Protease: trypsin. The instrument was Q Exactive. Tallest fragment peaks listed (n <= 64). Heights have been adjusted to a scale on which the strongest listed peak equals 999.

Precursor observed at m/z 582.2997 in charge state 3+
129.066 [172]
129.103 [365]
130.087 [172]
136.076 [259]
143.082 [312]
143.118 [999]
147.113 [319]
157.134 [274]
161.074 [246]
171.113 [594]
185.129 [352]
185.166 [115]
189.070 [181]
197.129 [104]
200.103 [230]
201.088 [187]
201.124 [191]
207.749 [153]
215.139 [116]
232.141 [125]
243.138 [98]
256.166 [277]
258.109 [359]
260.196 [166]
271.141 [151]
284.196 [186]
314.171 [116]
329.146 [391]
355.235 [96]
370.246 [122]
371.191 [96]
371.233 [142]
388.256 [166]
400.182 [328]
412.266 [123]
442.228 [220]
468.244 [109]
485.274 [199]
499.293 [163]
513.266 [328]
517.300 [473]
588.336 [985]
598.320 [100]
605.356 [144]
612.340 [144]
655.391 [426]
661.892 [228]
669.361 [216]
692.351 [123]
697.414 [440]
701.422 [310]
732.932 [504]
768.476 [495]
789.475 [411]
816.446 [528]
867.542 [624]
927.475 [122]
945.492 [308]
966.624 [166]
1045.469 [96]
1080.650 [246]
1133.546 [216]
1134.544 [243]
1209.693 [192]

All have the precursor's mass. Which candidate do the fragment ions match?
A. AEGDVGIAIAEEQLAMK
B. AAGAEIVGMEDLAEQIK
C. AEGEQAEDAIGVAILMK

B fits best.

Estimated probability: 99%
Annotation: 129.103: y_1-H2O | 130.087: y_1-NH3 | 143.082: b_2 | 147.113: y_1 | 200.103: b_3 | 258.109: internal-GAE | 260.196: y_2 | 271.141: b_4 | 314.171: internal-AEI | 329.146: internal-AEQ | 370.246: y_3-H2O | 371.191: internal-EQI | 371.233: y_3-NH3 | 388.256: y_3 | 400.182: b_5 | 442.228: internal-LAEQ | 485.274: a_6 | 499.293: y_4-H2O | 513.266: b_6 | 517.300: y_4 | 588.336: y_5 | 612.340: b_7 | 669.361: b_8 | 701.422: y_6 | 816.446: y_7 | 927.475: y_8-H2O | 945.492: y_8 | 1133.546: y_10 | 1134.544: y_10 13C